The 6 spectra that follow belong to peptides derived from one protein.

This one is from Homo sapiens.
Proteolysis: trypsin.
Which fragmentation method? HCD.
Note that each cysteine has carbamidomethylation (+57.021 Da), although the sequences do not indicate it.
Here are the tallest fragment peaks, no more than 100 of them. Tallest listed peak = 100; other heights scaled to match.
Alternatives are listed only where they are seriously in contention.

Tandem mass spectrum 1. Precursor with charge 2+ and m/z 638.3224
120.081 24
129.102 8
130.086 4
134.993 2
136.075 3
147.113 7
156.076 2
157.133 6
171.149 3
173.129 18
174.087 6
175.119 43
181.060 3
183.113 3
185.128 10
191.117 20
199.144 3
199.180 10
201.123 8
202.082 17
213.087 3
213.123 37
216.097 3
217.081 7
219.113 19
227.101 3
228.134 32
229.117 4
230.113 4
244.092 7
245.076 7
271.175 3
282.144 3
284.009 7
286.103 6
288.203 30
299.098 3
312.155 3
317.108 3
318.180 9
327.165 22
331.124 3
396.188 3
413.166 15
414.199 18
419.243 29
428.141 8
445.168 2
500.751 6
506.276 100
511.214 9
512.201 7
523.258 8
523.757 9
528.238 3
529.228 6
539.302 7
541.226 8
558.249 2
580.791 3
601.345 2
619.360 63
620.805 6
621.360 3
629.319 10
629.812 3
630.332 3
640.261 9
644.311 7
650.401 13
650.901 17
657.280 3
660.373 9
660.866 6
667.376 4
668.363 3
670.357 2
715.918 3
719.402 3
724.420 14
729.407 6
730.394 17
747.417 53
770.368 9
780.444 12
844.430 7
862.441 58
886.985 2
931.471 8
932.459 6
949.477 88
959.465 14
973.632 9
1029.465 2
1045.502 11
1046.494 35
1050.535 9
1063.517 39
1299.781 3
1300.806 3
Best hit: [Acetyl]-GLNSDQLSMLR
Estimated confidence: 99%
Fragment matches:
mz,ion
506.276,y4
949.477,y8
619.360,y5
862.441,y7
747.417,y6
175.119,y1
1063.517,y9
213.123,b2
1046.494,y9-NH3
228.134,internal-LN
288.203,y2
419.243,y3
327.165,b3
414.199,b4
173.129,internal-LS-CO
730.394,y6-NH3
202.082,internal-NS
1045.502,y9-H2O
185.128,a2
629.319,prec-H2O(2+)
770.368,b7
523.757,y9-H2O(2+) iso1
511.214,b5-H2O
640.261,b6-NH3
931.471,y8-H2O
523.258,y9-H2O(2+)
201.123,internal-LS
844.430,y7-H2O
244.092,internal-DQ
512.201,b5-NH3
729.407,y6-H2O
529.228,b5
174.087,internal-NS-CO
657.280,b6
317.108,internal-NSD
183.113,internal-LS-H2O
216.097,internal-DQ-CO
271.175,y2-NH3
331.124,internal-SDQ
396.188,b4-H2O
629.812,prec-NH3(2+)
299.098,internal-NSD-H2O
445.168,internal-NSDQ
601.345,y5-H2O

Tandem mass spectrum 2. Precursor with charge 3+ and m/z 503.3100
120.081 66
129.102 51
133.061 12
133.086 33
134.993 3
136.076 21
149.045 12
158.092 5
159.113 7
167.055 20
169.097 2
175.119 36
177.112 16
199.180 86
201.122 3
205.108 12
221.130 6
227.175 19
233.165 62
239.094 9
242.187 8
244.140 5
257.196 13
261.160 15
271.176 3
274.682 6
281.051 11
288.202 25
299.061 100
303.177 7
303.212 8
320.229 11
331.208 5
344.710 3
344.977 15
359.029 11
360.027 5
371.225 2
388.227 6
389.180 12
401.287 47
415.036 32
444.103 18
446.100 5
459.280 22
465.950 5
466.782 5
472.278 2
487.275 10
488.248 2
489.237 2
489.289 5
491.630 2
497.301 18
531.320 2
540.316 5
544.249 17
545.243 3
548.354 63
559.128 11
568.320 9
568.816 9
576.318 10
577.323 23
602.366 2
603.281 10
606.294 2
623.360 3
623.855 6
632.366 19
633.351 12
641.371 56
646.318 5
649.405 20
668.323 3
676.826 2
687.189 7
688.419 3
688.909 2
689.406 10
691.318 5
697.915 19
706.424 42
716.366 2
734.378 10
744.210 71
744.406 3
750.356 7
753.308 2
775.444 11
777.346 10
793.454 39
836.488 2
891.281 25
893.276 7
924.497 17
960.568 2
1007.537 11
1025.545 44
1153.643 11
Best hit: LLKKTMSGTFLLR
Estimated confidence: 90%
Fragment matches:
mz,ion
199.180,a2
120.081,imm. F
548.354,y4
233.165,internal-FL-CO
641.371,y11(2+)
401.287,y3
1025.545,y9
706.424,y6
793.454,y7
175.119,y1
288.202,y2
577.323,y10(2+)
649.405,y5
697.915,y12(2+)
227.175,b2
497.301,prec-H2O(3+)
924.497,y8
261.160,internal-FL
257.196,internal-KK
1007.537,y9-H2O
1153.643,y10
775.444,y7-H2O
568.816,y10-NH3(2+)
568.320,y10-H2O(2+)
242.187,b4(2+)
388.227,y7-H2O(2+)
274.682,y4(2+)
158.092,y1-NH3
688.419,y6-H2O
271.176,y2-NH3
344.710,y6-H2O(2+)
688.909,y12-H2O(2+)

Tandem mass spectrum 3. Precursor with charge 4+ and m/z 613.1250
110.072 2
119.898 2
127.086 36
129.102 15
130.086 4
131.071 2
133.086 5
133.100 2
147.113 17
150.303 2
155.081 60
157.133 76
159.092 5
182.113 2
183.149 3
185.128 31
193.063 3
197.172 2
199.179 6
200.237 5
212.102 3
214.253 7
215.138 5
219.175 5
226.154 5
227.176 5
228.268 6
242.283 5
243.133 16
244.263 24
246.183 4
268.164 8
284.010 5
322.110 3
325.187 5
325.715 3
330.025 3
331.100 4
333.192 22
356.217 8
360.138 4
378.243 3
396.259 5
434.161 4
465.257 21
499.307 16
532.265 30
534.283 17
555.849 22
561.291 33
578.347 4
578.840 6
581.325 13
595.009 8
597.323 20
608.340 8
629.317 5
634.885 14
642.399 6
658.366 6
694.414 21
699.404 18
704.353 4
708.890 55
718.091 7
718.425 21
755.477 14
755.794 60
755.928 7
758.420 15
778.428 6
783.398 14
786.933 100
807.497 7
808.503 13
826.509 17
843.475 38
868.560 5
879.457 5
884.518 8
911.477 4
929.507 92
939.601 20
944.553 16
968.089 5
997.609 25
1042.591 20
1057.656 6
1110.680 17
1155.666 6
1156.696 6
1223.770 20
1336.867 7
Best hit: ALLGRLTTLIELLLPKLEEWK
Estimated confidence: 99%
Fragment matches:
mz,ion
929.507,y7
157.133,a2
755.794,y19(3+)
185.128,b2
333.192,y2
465.257,y7(2+)
1042.591,y8
597.323,internal-PKLEE
939.601,b9
699.404,y11(2+)
826.509,b8
147.113,y1
129.102,y1-H2O
783.398,internal-PKLEEW
634.885,y10(2+)
808.503,b8-H2O
356.217,internal-LIE
718.091,y18(3+)
1155.666,y9
159.092,imm. W
704.353,y5
578.347,y9(2+)
130.086,y1-NH3
Apparently also in the isolation window: GPLGVTEELHIISFTVK (3+, m/z 614.01): b2 155.081, y2 246.183, b3 268.164, b4 325.187, y5 581.325, y6 694.414, y7 807.497, y8 944.553

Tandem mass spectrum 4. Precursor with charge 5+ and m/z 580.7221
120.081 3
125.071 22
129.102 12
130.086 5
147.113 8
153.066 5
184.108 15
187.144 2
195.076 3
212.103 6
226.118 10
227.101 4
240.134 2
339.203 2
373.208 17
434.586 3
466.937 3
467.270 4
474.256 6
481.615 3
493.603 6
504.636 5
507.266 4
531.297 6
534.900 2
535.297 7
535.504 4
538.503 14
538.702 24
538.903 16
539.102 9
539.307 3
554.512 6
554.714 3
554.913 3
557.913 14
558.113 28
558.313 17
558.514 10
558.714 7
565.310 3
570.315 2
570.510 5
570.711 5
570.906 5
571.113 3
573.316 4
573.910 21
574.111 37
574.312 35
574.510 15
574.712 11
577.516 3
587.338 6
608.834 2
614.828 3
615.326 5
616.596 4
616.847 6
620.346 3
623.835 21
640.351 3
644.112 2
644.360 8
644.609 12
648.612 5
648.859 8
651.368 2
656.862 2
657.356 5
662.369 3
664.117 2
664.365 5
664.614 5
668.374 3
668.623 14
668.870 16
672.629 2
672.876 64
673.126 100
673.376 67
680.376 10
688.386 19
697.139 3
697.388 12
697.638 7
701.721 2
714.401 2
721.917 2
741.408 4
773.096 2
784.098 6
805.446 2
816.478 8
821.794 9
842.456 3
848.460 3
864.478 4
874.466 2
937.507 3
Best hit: NPPQLQGFRKFNILTSNQKTLTPEK
Estimated confidence: 99%
Fragment matches:
mz,ion
673.376,y17(3+)
558.113,y24(5+) iso1
538.702,y23(5+) iso1
623.835,y11(2+)
688.386,y6
373.208,y3
558.313,y24(5+) iso2
538.903,y23(5+) iso2
184.108,a2
557.913,y24(5+)
538.503,y23(5+)
129.102,y1-H2O
680.376,y12(2+)
558.514,y24(5+) iso3
821.794,y21(3+)
539.102,y23(5+) iso3
816.478,y7
147.113,y1
474.256,y4
212.103,b2
587.338,y5
784.098,y20(3+)
130.086,y1-NH3
657.356,b11(2+)
615.326,y11-NH3(2+)
741.408,y19(3+)
864.478,y22(3+)
573.316,y10(2+)
195.076,b2-NH3
614.828,y11-H2O(2+)
120.081,imm. F
570.315,y5-NH3
339.203,internal-PQL

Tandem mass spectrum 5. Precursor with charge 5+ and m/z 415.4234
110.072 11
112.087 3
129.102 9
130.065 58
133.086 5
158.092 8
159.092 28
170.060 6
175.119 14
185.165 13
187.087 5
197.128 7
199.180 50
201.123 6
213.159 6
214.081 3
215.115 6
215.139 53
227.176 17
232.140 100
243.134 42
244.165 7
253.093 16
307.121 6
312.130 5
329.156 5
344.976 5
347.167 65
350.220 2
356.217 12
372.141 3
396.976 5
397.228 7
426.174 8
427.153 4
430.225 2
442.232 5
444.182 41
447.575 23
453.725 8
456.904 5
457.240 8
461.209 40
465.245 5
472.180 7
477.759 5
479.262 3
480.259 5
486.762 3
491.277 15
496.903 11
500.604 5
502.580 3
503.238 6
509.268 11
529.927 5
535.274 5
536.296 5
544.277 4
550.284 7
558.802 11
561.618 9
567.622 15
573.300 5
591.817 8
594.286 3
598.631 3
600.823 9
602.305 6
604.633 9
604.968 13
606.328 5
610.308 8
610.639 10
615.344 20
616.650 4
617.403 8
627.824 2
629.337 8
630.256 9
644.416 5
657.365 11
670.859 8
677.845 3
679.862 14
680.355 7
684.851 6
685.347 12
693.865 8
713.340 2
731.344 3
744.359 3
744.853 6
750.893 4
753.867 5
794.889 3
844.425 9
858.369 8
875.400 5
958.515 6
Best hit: ILELVHDHLKDLWNDGR
Estimated confidence: 99%
Fragment matches:
mz,ion
232.140,y2
347.167,y3
215.139,internal-LE-CO
199.180,a2
243.134,internal-LE
444.182,y4-NH3
461.209,y4
159.092,imm. W
227.176,b2
253.093,internal-HD
175.119,y1
185.165,internal-LV-CO
356.217,b3
110.072,imm. H
657.365,b11(2+)
158.092,y1-NH3
858.369,y7-NH3
550.284,y9-NH3(2+)
503.238,internal-HDHL
744.853,y12-NH3(2+)
213.159,internal-LV
215.115,y2-NH3
573.300,y14(3+)
329.156,y3-H2O
875.400,y7
465.245,internal-LVHD
479.262,b8(2+)
502.580,y12(3+)
744.359,y12-H2O(2+)
112.087,imm. R-NH3
350.220,internal-LVH

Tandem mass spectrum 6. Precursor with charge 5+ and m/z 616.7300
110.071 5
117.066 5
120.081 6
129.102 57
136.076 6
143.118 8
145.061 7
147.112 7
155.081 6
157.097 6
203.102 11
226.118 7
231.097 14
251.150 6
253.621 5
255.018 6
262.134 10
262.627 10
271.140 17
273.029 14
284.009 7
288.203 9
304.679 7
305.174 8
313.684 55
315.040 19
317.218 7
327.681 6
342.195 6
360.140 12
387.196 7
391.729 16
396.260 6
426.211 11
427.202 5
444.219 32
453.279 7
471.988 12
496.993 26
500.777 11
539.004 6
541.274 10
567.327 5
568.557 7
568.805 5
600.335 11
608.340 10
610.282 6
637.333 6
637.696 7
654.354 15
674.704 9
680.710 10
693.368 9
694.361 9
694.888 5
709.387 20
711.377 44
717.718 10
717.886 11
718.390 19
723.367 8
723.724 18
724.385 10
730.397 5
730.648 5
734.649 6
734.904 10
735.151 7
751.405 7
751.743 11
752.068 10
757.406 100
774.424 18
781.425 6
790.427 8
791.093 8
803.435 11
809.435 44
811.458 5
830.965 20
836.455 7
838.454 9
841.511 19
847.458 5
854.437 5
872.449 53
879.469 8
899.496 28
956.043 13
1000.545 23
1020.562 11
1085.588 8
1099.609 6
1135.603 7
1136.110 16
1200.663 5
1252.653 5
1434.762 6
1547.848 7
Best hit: GSNKGPLGVTEELHIISFTVKYTYQGLK
Estimated confidence: 90%
Fragment matches:
mz,ion
757.406,y19(3+)
129.102,y1-H2O
872.449,y7
809.435,y21(3+)
711.377,b8
444.219,b5
899.496,y15(2+)
1000.545,y8
709.387,y6
830.965,y14(2+)
723.724,y18(3+)
774.424,y13(2+)
271.140,b6(2+)
1136.110,y19(2+) iso1
654.354,b7
231.097,internal-TE
956.043,y16(2+)
360.140,internal-TEE
1020.562,y17(2+)
203.102,internal-TE-CO
717.886,y12(2+)
500.777,y8(2+)
426.211,b5-H2O
541.274,b6
262.627,b6-NH3(2+)
262.134,b6-H2O(2+)
608.340,y5
680.710,y17(3+)
693.368,b8-H2O
791.093,b22(3+)
790.427,y20(3+)
317.218,y3
145.061,b2
387.196,b4
1135.603,y19(2+)
1547.848,y13
637.696,y16(3+)
147.112,y1
396.260,internal-KGPL
251.150,internal-LH
1434.762,y12
157.097,internal-GV
1099.609,y9
136.076,imm. Y
637.333,b7-NH3
327.681,b7(2+)
120.081,imm. F
155.081,internal-GP
1200.663,y10
110.071,imm. H
117.066,a2
854.437,y7-H2O

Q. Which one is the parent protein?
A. Signal transducer and activator of transcription 2 (STAT2, P52630).

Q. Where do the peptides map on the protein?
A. ALLGRLTTLIELLLPKLEEWK (219-239), NPPQLQGFRKFNILTSNQKTLTPEK (366-390), GSNKGPLGVTEELHIISFTVKYTYQGLK (416-443), GLNSDQLSMLR (511-521), ILELVHDHLKDLWNDGR (560-576), LLKKTMSGTFLLR (589-601).

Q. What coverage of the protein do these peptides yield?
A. 115 of 851 amino acid residues (14%).